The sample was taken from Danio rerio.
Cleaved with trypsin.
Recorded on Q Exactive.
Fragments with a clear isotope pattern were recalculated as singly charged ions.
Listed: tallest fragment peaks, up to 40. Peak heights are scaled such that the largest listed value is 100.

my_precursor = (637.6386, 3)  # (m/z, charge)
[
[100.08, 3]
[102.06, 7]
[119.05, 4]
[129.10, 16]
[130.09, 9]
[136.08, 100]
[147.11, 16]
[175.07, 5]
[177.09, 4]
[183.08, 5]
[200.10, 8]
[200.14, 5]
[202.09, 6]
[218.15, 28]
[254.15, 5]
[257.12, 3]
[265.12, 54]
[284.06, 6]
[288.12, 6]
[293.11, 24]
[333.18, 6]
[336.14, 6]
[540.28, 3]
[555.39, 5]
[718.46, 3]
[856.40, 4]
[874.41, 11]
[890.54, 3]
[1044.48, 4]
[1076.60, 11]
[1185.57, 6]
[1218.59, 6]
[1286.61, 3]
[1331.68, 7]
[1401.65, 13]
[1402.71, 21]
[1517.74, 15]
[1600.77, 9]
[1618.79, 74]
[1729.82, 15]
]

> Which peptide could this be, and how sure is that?
YETDAIQRTEELEDAK
Estimated probability: 0.99

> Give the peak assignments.
102.06 is E immonium, 129.10 is y1-H2O, 130.09 is y1-NH3, 136.08 is Y immonium, 147.11 is y1, 200.14 is y2-H2O, 218.15 is y2, 265.12 is a2, 288.12 is int TDA, 293.11 is b2, 333.18 is y3, 874.41 is y15^2, 1218.59 is y10, 1331.68 is y11, 1402.71 is y12, 1517.74 is y13, 1600.77 is y14-H2O, 1618.79 is y14, 1729.82 is y15-H2O

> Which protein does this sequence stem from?
Myosin-7 (LOC100329748, A0AC58ISS6), residues 1379 to 1394; the same sequence is also encoded elsewhere (other genes: 4).

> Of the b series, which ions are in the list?
b2.

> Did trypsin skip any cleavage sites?
Yes, 1: after R8.